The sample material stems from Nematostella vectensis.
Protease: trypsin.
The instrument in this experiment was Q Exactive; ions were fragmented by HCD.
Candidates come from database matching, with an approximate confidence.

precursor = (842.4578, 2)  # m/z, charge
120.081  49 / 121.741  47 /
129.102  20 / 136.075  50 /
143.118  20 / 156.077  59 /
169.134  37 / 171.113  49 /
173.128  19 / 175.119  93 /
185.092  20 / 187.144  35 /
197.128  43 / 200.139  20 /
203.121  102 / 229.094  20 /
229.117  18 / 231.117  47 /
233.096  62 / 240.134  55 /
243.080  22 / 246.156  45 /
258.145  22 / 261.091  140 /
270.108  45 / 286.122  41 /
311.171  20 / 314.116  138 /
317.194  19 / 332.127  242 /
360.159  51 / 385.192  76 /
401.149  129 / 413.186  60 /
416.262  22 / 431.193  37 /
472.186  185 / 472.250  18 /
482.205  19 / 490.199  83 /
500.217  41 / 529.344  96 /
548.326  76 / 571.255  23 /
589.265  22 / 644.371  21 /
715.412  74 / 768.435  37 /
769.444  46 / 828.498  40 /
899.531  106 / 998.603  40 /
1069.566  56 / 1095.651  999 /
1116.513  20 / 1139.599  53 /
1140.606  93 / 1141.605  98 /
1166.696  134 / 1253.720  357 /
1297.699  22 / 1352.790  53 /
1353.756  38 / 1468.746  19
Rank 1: EMAVSAPVAIADIVAAR
Match confidence: very high, 99%
Mods: none
Monoisotopic mass: 1682.9025 Da
Explained intensity: 66%
Bonds covered: 15 of 16
Neutral mass: 1682.901 Da
Residues the ladder does not order: E1-M2
Ion assignments: 1095.651 = y(11) | 1253.720 = y(13) | 332.127 = b(3) | 261.091 = b(2) | 314.116 = b(3)-H2O | 1166.696 = y(12) | 899.531 = y(9) | 529.344 = y(5) | 175.119 = y(1) | 548.326 = y(11) 2+ | 715.412 = y(7) | 233.096 = a(2) | 413.186 = b(4)-H2O | 240.134 = int AVS-H2O | 1352.790 = y(14) | 171.113 = int AV | 246.156 = y(2) | 197.128 = int PV | 500.217 = b(5)-H2O | 828.498 = y(8) | 998.603 = y(10) | 169.134 = int PV-CO | 431.193 = b(4) | 571.255 = b(6)-H2O | 258.145 = int AVS | 243.080 = b(2)-H2O | 416.262 = y(4) | 589.265 = b(6) | 644.371 = y(6) | 143.118 = int AV-CO | 317.194 = y(3) | 229.117 = int DI